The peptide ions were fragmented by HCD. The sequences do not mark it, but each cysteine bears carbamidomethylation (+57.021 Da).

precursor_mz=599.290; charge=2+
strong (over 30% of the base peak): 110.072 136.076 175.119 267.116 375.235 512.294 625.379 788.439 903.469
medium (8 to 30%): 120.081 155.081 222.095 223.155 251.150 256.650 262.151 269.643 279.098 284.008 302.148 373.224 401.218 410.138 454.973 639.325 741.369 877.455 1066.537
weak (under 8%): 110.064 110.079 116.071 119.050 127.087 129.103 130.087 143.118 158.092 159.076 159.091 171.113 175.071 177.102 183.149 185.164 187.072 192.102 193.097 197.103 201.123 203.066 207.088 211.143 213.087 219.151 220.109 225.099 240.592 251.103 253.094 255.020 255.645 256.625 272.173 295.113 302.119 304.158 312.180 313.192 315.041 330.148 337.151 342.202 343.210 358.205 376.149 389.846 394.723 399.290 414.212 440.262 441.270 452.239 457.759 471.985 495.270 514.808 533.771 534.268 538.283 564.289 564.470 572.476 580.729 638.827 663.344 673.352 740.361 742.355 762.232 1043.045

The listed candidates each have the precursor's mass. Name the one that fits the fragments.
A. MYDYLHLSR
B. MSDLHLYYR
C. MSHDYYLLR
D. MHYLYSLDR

A; MYDYLHLSR.

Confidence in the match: 99%
Fragment assignments:
y1: 175.119
y2: 262.151
y3: 375.235
y4: 512.294
y4^2: 256.650
y5: 625.379
y5^2: 313.192
y6: 788.439
y6^2: 394.723
y7: 903.469
y7^2: 452.239
y8: 1066.537
y8^2: 533.771
b2: 295.113
b3: 410.138
y1-NH3: 158.092
y3-NH3: 358.205
y4-NH3: 495.270
a2: 267.116
int(LS): 201.123
int(LH-CO): 223.155
int(YD-CO): 251.103
int(LH): 251.150
int(YD): 279.098
int(YLH): 414.212
imm. H: 110.072
imm. Y: 136.076